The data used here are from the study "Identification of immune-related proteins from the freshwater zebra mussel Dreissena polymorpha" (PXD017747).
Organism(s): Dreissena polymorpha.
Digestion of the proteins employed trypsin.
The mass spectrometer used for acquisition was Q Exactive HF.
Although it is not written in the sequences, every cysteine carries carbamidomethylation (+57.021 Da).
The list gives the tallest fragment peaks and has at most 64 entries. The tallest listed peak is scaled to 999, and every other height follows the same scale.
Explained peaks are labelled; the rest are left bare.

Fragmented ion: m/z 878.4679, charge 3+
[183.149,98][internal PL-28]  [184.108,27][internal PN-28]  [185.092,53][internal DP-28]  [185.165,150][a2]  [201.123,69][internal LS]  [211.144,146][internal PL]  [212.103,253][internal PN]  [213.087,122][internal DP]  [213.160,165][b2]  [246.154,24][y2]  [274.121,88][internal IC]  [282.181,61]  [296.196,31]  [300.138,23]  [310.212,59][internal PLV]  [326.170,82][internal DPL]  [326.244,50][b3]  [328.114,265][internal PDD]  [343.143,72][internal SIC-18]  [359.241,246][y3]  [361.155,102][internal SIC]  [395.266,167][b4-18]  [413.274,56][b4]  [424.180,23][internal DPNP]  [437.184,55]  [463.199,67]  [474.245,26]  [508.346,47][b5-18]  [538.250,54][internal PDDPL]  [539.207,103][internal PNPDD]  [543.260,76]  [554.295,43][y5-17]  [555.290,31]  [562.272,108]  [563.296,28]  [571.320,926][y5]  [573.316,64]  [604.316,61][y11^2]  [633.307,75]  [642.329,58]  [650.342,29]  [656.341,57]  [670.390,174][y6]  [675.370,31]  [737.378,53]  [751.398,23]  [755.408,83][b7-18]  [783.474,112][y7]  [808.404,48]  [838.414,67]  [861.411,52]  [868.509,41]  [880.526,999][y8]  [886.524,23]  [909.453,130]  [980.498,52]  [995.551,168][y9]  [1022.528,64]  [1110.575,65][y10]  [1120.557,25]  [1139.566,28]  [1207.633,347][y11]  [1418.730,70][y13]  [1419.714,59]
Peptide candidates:
#1 VLLSICSLLTDPNPDDPLVPDIAR - 99%
Modifications: only the fixed ones; Molecular formula: C116H193N29O38S; Error: +1.4 ppm; Matched intensity: 79%; Protein: E2 ubiquitin-conjugating enzyme (DPMN_034330, A0A9D4M9Z0); Location: 102-125